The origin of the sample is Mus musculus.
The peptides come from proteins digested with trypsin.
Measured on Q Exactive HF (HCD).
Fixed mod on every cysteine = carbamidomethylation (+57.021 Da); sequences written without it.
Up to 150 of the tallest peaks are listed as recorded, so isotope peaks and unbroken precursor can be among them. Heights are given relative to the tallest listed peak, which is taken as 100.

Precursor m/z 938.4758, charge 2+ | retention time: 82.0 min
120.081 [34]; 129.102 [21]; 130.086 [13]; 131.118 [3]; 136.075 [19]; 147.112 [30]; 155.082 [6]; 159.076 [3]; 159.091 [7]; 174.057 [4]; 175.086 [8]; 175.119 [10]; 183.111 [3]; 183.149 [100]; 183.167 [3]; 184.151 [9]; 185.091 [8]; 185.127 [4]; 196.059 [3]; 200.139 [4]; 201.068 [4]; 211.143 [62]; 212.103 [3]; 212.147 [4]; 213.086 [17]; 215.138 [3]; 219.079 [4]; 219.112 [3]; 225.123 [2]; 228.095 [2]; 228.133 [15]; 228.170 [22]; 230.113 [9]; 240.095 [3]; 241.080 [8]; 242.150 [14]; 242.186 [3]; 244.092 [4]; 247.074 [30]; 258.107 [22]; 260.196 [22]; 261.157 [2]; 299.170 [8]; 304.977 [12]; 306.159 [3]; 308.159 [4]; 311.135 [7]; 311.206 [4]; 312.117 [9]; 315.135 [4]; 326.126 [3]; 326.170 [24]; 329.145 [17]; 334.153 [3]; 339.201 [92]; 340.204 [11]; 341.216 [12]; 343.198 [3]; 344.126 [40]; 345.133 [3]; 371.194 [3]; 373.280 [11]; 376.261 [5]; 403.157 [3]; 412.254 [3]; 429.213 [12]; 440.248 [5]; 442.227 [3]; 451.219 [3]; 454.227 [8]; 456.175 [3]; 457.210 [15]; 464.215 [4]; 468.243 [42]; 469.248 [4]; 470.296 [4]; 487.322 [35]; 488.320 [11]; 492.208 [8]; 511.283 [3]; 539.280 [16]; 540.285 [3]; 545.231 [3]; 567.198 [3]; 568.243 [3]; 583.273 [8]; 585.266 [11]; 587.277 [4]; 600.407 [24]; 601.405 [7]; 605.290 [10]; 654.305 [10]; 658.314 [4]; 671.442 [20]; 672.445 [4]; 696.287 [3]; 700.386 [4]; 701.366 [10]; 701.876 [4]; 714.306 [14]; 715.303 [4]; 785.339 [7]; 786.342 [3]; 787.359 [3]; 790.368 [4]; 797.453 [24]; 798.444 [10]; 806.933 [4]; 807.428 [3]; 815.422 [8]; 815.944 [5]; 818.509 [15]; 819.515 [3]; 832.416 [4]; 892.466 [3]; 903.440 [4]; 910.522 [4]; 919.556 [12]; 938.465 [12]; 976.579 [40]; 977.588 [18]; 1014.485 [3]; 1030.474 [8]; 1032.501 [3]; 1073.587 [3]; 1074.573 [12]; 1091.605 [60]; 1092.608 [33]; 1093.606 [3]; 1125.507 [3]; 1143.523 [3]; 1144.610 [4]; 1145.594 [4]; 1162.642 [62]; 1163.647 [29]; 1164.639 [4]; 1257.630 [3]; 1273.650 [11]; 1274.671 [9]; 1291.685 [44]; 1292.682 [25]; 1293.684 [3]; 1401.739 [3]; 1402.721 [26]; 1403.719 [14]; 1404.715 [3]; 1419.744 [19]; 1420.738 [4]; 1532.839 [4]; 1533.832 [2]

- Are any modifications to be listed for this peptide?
  Yes. Present: deamidation on N8.

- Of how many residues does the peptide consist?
  The peptide has 17 residues.

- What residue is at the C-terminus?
  Lysine, i.e. K.

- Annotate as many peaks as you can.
  y1+ 147.112
y2+ 260.196
y3+ 373.280
y4+ 487.322
y5+ 600.407
y6+ 671.442
y7+ 818.509
y8+ 919.556
y9+ 976.579
y10+ 1091.605
y11+ 1162.642
y12+ 1291.685
y13+ 1419.744
y14+ 1532.839
b2+ 247.074
b3+ 344.126
b4+ 457.210
b5+ 585.266
b6+ 714.306
b7+ 785.339
y1-H2O+ 129.102
y1-NH3+ 130.086
y2-H2O+ 242.186
y4-NH3+ 470.296
y10-H2O+ 1073.587
y10-NH3+ 1074.573
y13-H2O+ 1401.739
y13-NH3+ 1402.721
y13-H2O++ 701.366
y15-NH3++ 806.933
b5-NH3+ 568.243
a2+ 219.079
a4+ 429.213
int GT 159.076
int PL-CO 183.149
int DP-CO 185.091
int AL 185.127
int LN-CO 200.139
int PL 211.143
int DP 213.086
int FA 219.112
int LN 228.133
int QE-CO 230.113
int QE-H2O 240.095
int LQ 242.150
int AN(+0.98)G 244.092
int QE 258.107
int ALN 299.170
int QEA-H2O 311.135
int DPL 326.170
int QEA 329.145
int PLQ 339.201
int LNL 341.216
int LQE 371.194
int ALNL 412.254
int LQEA 442.227
int DPLQ 454.227
int PLQE 468.243
int PLQEA 539.280
int PLQEAN(+0.98) 654.305
Imm-F 120.081
int PL-CO 13C 184.151
int PL 13C 212.147
int PLQ 13C 340.204
b3+ 13C 345.133
int PLQE 13C 469.248
int PLQEA 13C 540.285
y5+ 13C 601.405
y6+ 13C 672.445
b6+ 13C 715.303
b7+ 13C 786.342
y15-NH3++ 13C 807.428
y7+ 13C 819.515
y9+ 13C 977.588
y10+ 13C 1092.608
y10+ 13C2 1093.606
y11+ 13C 1163.647
y12+ 13C 1292.682
y12+ 13C2 1293.684
y13-NH3+ 13C 1403.719
y13-NH3+ 13C2 1404.715
y13+ 13C 1420.738
y14+ 13C 1533.832

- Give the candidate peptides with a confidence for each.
  MDPLQEAN(+0.98)GTFALNLLK
Probability correct: 99%

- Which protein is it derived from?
  Serpin B6 (Serpinb6, Q60854), residues 1 to 17; it is shared, with other genes numbering 1.

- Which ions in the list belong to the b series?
  b2, b3, b4, b5, b6 and b7.

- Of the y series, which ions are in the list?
  y1, y2, y3, y4, y5, y6, y7, y8, y9, y10, y11, y12, y13 and y14.

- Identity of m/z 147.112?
  Ion: y1+. m/z: 147.112. Corresponds to the last residue (K), charge 1+.